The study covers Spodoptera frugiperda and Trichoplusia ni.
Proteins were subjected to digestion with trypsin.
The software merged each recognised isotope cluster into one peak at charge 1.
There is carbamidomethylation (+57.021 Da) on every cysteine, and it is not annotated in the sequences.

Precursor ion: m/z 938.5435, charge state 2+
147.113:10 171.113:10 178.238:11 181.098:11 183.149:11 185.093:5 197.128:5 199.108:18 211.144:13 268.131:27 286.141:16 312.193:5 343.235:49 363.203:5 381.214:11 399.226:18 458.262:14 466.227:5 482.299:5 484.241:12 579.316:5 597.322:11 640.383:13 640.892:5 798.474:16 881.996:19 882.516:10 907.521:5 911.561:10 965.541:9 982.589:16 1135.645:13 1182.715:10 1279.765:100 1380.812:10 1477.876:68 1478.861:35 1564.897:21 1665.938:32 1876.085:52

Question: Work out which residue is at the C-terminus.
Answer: Lysine, i.e. K.

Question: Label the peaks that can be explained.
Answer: 147.113 [y1]; 171.113 [int(PT-CO)]; 181.098 [int(PT-H2O)]; 183.149 [a2]; 185.093 [int(SP)]; 197.128 [int(PV)]; 199.108 [int(PT)]; 211.144 [b2]; 268.131 [int(PTS-H2O)]; 286.141 [int(PTS)]; 312.193 [b3]; 343.235 [y3]; 381.214 [b4-H2O]; 399.226 [b4]; 458.262 [y4]; 482.299 [int(PSLAI)]; 484.241 [int(PTSPT)]; 579.316 [b6-H2O]; 597.322 [b6]; 640.383 [y12^2+]; 798.474 [y7]; 881.996 [y17^2+]; 911.561 [y8]; 965.541 [b10]; 982.589 [y9]; 1182.715 [y11]; 1279.765 [y12]; 1380.812 [y13]; 1477.876 [y14]; 1564.897 [y15]; 1665.938 [y16]; 1876.085 [parent]

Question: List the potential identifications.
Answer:
#1 IPTSPTPSLAINLLDPVK [high, 99%]

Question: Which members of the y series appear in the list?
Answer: y1, y3, y4, y7, y8, y9, y11, y12, y13, y14, y15, y16 and y17.